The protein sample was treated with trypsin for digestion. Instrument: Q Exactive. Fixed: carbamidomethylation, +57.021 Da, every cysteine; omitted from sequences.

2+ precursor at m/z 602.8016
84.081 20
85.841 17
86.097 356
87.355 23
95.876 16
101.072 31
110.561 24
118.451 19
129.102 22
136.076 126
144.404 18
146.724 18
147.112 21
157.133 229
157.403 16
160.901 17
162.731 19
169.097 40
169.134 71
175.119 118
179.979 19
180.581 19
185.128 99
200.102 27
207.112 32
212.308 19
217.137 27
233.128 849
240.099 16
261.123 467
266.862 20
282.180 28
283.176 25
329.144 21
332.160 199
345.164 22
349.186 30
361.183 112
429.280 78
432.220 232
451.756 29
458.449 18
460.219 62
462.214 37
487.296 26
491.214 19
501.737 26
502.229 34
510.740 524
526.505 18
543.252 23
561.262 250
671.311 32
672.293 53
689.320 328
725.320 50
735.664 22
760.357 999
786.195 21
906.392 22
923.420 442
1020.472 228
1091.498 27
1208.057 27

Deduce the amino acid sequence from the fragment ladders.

The precursor has m/z 602.8016 and charge 2+, which gives a neutral mass of 1203.589 Da.

Stepping through the y ions from the C-terminus, beginning from water plus a proton (19.018):
y1 175.119: +156.101 = R
y(n) 361.183: +186.064 = maybe W, or A + D, or E + G; order not shown
y(n) 432.220: +71.037 = A
y(n) 561.262: +129.042 = E
y(n) 689.320: +128.058 = Q
y(n) 760.357: +71.037 = A
y(n) 923.420: +163.063 = Y
y(n) 1020.472: +97.052 = P
Remainder from the last y ion to MH+: 184.12 = maybe A + L/I; order not shown

b series, reading in from the N-terminus, initial value a proton (1.007):
b2 185.128: +184.121 = maybe A + L/I; order not shown
b3 282.180: +97.052 = P

Combined: <184.121>PYAQEA<186.064>R. These steps give only the mass of each gap.

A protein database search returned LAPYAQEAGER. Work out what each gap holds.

LA accounts for the 184.121 gap (calc. 184.121).
GE accounts for the 186.064 gap (calc. 186.064).
Total: 1203.588 Da calculated, 1203.589 Da from the precursor.

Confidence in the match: 0.99
Assignments:
| m/z | ion |
|---|---|
| 175.12 | y1 |
| 361.18 | y3 |
| 432.22 | y4 |
| 561.26 | y5 |
| 689.32 | y6 |
| 345.16 | y6^2 |
| 760.36 | y7 |
| 923.42 | y8 |
| 462.21 | y8^2 |
| 1020.47 | y9 |
| 510.74 | y9^2 |
| 185.13 | b2 |
| 282.18 | b3 |
| 543.25 | y5-H2O |
| 671.31 | y6-H2O |
| 672.29 | y6-NH3 |
| 906.39 | y8-NH3 |
| 501.74 | y9-H2O^2 |
| 502.23 | y9-NH3^2 |
| 157.13 | a2 |
| 169.10 | AP internal |
| 200.10 | AQ internal |
| 233.13 | PY-CO internal |
| 261.12 | PY internal |
| 329.14 | AQE internal |
| 332.16 | APY internal |
| 460.22 | PYAQ internal |
| 86.10 | immonium L/I |
| 101.07 | immonium Q |
| 136.08 | immonium Y |